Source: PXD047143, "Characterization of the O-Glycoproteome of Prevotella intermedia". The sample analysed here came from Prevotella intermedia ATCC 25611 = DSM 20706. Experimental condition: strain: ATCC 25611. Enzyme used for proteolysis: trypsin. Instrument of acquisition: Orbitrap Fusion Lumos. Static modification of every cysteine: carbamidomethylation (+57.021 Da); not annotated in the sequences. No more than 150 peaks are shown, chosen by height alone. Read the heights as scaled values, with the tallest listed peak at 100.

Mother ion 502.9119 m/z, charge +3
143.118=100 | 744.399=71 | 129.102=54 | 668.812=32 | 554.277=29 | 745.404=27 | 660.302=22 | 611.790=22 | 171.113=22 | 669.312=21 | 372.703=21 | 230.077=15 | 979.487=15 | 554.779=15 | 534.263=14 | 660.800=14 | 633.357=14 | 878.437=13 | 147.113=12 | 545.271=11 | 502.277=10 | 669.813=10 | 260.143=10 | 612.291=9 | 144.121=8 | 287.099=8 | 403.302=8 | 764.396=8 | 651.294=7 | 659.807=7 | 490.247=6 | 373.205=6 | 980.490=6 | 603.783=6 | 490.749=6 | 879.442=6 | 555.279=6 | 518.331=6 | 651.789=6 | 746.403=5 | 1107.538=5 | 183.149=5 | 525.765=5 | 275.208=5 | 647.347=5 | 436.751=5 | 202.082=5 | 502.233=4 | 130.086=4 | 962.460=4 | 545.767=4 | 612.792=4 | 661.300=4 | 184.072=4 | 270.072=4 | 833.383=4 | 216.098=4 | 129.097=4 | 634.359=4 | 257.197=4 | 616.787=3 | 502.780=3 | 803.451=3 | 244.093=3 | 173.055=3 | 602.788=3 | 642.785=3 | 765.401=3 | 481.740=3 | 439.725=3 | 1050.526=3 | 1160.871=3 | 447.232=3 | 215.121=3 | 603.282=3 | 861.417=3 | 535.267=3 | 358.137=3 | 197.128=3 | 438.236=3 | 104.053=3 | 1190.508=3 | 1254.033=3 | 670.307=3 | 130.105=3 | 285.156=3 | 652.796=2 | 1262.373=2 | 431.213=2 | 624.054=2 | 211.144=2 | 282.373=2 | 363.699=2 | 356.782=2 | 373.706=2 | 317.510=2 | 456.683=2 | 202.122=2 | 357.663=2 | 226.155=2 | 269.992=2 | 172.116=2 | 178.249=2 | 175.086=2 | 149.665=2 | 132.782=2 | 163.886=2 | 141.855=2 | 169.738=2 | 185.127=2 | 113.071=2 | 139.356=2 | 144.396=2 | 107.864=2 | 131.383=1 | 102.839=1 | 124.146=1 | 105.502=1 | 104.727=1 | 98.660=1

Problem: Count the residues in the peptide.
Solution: It has 14 residues.

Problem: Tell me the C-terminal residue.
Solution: The residue is lysine (K).

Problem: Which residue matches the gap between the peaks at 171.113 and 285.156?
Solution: Spacing 114.043 -> asparagine (N), residue mass 114.043.

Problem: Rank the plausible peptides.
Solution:
1. GLNDGATNMDDKKK | 0.99

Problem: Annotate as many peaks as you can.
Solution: a2 143.12; y1-H2O 129.10; y12++ 668.81; y10++ 554.28; y12-NH3++ 660.30; y11++ 611.79; b2 171.11; y12++ 13C 669.31; int(ND) 230.08; y8 979.49; y10++ 13C 554.78; y12-NH3++ 13C 660.80; y5 633.36; y7 878.44; y1 147.11; y10-H2O++ 545.27; y12++ 13C2 669.81; y11++ 13C 612.29; a2 13C 144.12; int(NDG) 287.10; y3 403.30; y6 764.40; y12-H2O++ 659.81; y8++ 490.25; y8 13C 980.49; y8++ 13C 490.75; y7 13C 879.44; y10++ 13C2 555.28; y4 518.33; y10 1107.54; y9++ 525.77; y2 275.21; int(ND-CO) 202.08; y1-NH3 130.09; y8-NH3 962.46; y11++ 13C2 612.79; y12-NH3++ 13C2 661.30; int(TN) 216.10; y5 13C 634.36; y2-H2O 257.20; int(DGA) 244.09; int(DG) 173.06; y11-H2O++ 602.79; y6 13C 765.40; y7++ 439.73; y9 1050.53; y7-NH3 861.42; int(NDGA) 358.14; immonium M 104.05; y1-H2O 13C 130.11; b3 285.16; y7-NH3++ 431.21; b2 13C 172.12